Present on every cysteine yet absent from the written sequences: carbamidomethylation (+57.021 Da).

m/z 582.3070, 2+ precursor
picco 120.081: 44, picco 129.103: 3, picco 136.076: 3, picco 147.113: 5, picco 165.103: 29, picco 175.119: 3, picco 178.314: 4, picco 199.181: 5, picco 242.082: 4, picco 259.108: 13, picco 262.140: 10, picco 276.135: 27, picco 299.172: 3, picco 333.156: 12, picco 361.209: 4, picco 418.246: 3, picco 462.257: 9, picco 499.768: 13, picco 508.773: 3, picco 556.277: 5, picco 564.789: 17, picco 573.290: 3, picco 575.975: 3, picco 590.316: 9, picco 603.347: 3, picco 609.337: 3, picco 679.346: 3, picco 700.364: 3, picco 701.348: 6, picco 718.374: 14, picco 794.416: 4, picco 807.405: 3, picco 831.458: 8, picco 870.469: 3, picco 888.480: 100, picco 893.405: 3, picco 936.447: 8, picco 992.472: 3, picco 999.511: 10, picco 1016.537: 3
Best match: FQGLQQTVDK (confidence 99%)
Modifications: none
Elemental formula: C51H82N14O17
Mass error: +1.0 ppm
Intensity explained: 74%
Bond coverage: 9 of 9
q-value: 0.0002
Source protein: Cubilin (CUBN, O60494)
Taxon: Homo sapiens
Order taken from the database: none
Annotated peaks:
888.480,y8
120.081,F immonium
276.135,b2
718.374,y6
499.768,y9-H2O 2+
259.108,b2-NH3
333.156,b3
999.511,y9-NH3
262.140,y2
462.257,y4
590.316,y5
831.458,y7
701.348,y6-NH3
147.113,y1
361.209,y3
508.773,y9 2+
1016.537,y9
299.172,internal QGL
870.469,y8-H2O
129.103,y1-H2O
700.364,y6-H2O

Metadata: The material is from Homo sapiens. Digestion enzyme: trypsin. Fragmentation: HCD.